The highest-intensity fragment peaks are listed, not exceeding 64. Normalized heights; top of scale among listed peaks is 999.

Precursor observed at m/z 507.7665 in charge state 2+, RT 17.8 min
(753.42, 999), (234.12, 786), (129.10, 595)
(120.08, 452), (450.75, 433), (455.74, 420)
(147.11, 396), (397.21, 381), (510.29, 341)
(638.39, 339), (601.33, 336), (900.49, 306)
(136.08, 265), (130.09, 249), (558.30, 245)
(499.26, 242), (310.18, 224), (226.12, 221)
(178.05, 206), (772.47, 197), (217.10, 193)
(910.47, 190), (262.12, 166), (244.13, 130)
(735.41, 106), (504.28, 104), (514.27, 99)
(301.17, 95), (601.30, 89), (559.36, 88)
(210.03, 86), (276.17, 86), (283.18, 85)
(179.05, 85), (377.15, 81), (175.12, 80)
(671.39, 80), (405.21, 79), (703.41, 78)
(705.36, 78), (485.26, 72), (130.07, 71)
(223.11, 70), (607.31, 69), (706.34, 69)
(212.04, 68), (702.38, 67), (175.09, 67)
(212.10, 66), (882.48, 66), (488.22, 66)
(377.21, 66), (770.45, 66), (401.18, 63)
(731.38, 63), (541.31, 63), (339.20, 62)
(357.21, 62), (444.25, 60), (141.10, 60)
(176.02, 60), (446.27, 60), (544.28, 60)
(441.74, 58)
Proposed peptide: NFDKLSYK
How sure: confident
Calculated monoisotopic mass: 1013.5182 Da
Precursor mass error: +0.2 ppm
Bonds covered: 7 of 7
Source protein: Cytochrome c-type biogenesis protein CcsA/ResC (ccsA, Q1PZJ3)
Organism: Kuenenia stuttgartiensis
Observed mass: 1013.518 Da
Stretches of unproven order: none
Ions assigned: immonium F = 120.08 | y1-H2O = 129.10 | y1-NH3 = 130.09 | immonium Y = 136.08 | y1 = 147.11 | a2 = 234.12 | int. DK = 244.13 | b2 = 262.12 | y2 = 310.18 | int. DKL = 357.21 | b3 = 377.15 | y6++ = 377.21 | y3 = 397.21 | y7-H2O++ = 441.74 | int. DKLS = 444.25 | y7++ = 450.75 | b4-NH3 = 488.22 | precursor-NH3++ = 499.26 | y4 = 510.29 | b5-NH3 = 601.30 | y5 = 638.39 | b6 = 705.36 | y6-H2O = 735.41 | y6 = 753.42 | y7-H2O = 882.48 | y7 = 900.49
Another precursor seems to contribute: YEKGEVITPVETR, 3+, precursor 507.60. Ions: y1 = 175.12 | y2 = 276.17 | y3 = 405.21 | y4 = 504.28 | y5 = 601.33 | y6 = 702.38 | b6 = 706.34

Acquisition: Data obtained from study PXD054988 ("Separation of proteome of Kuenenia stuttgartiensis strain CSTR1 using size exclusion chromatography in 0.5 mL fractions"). In terms of species, the sample is from Candidatus Kuenenia stuttgartensis. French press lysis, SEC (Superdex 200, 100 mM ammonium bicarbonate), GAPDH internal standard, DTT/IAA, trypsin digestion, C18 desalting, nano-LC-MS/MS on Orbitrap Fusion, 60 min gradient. Conditions of this sample: run type: fraction series; strain: CSTR1; material: cell extract; extract: size exclusion fraction F4 (0.5 mL); fraction: F4. The proteins underwent trypsin digestion. The fragmentation method was HCD, and the measurements were made on Orbitrap Fusion.